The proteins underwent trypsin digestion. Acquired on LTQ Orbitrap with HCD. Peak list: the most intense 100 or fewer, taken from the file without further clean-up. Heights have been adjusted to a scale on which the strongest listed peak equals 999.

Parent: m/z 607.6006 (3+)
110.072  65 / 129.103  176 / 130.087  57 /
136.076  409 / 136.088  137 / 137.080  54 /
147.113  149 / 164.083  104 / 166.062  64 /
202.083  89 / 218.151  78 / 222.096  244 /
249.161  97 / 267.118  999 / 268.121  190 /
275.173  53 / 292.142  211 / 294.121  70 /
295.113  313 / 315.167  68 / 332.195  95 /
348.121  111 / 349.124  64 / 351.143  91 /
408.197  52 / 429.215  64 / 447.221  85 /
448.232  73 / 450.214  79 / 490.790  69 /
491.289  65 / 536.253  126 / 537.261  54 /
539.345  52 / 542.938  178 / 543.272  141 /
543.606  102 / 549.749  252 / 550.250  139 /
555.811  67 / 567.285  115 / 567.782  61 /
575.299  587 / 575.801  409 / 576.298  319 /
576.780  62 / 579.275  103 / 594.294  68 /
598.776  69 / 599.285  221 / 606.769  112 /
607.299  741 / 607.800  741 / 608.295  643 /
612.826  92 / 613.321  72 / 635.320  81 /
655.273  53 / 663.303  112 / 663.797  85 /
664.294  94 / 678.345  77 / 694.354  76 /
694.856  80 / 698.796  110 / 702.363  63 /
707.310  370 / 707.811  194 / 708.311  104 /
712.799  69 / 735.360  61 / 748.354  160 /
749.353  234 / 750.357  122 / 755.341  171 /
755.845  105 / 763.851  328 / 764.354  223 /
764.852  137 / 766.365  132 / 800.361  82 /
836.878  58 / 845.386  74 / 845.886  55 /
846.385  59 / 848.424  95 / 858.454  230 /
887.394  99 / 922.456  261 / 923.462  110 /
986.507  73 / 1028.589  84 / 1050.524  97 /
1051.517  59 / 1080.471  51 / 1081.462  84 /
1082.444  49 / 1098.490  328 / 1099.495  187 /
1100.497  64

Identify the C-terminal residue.
Lysine, symbol K.

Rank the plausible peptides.
* MYLSNNPNSHTDN(+0.98)NAK - 95%

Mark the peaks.
110.072 Imm-H, 129.103 y1-H2O, 130.087 y1-NH3, 136.076 Imm-Y, 137.080 Imm-Y+i, 147.113 y1, 202.083 internal-SN, 218.151 y2, 267.118 a2, 268.121 a2+i, 295.113 b2, 315.167 y3-NH3, 332.195 y3, 408.197 b3, 429.215 y4-H2O, 447.221 y4, 549.749 y10^2, 550.250 y10^2+i, 655.273 y12-NH3^2, 663.303 y6, 663.797 y12^2, 664.294 y12^2+i, 698.796 y13-NH3^2, 707.310 y13^2, 707.811 y13^2+i, 708.311 y13^2+2i, 755.341 y14-NH3^2, 755.845 y14-NH3^2+i, 763.851 y14^2, 764.354 y14^2+i, 764.852 y14^2+2i, 800.361 y7, 836.878 y15-NH3^2, 845.386 y15^2, 845.886 y15^2+i, 846.385 y15^2+2i, 887.394 y8, 1080.471 y10-H2O, 1081.462 y10-NH3, 1098.490 y10, 1099.495 y10+i, 1100.497 y10+2i

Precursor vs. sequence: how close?
The calculated value is m/z 607.6005, and the resulting error is +0.2 ppm.

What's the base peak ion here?
For m/z 267.118, the assignment is a2: the first 2 residues (MY), charge 1+, minus CO.

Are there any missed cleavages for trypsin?
It has none.

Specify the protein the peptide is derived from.
Transcription factor AP-2-alpha (TFAP2A, P05549), residues 412 to 427.